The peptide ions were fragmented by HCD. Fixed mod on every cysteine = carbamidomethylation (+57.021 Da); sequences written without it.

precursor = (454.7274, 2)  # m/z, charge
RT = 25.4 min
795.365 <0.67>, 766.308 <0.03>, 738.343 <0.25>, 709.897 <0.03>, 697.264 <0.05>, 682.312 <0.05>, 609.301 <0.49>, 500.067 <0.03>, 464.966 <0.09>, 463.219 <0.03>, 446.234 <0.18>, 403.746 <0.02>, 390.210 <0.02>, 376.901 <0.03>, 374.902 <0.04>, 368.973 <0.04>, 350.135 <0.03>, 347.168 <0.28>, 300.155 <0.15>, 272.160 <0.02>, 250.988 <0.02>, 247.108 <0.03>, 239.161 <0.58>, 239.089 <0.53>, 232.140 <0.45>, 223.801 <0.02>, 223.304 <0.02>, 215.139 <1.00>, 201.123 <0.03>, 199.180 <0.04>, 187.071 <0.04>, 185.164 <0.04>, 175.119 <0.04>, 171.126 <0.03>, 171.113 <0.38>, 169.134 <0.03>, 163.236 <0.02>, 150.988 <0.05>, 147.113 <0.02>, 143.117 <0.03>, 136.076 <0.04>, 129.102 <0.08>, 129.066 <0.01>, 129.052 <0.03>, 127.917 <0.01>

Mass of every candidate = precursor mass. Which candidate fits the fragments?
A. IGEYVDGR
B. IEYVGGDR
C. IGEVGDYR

A, which is IGEYVDGR.

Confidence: 0.99
Ions assigned:
136.076	imm. Y
143.117	a2
171.113	b2
175.119	y1
187.071	internal GE
232.140	y2
272.160	a3
300.155	b3
347.168	y3
350.135	internal GEY
446.234	y4
463.219	b4
609.301	y5
738.343	y6
795.365	y7